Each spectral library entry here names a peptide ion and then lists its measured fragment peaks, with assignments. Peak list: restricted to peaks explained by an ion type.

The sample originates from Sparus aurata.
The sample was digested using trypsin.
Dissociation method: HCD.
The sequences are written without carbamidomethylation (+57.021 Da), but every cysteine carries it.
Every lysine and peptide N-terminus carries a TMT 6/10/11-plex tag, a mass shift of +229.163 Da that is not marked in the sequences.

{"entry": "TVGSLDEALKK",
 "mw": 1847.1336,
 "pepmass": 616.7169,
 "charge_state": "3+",
 "peak_list": [[230.169, 100, "cleaved tag"], [303.221, 16, "a1"], [331.217, 27, "b1"], [376.273, 26, "y1"], [377.283, 3, "y1 isotope"], [402.289, 6, "a2"], [423.813, 4, "y3 2+"], [430.283, 8, "b2"], [459.337, 5, "y4 2+"], [487.307, 7, "b3"], [514.845, 4, "y5-H2O 2+"], [515.338, 7, "y5-NH3 2+"], [523.850, 7, "y5 2+"], [546.339, 3, "a4"], [574.339, 12, "b4"], [802.445, 17, "b6"], [917.664, 4, "y4"], [931.481, 8, "b7"], [1002.533, 3, "b8"], [1161.720, 4, "y6"]]}
Estimated probability: 99%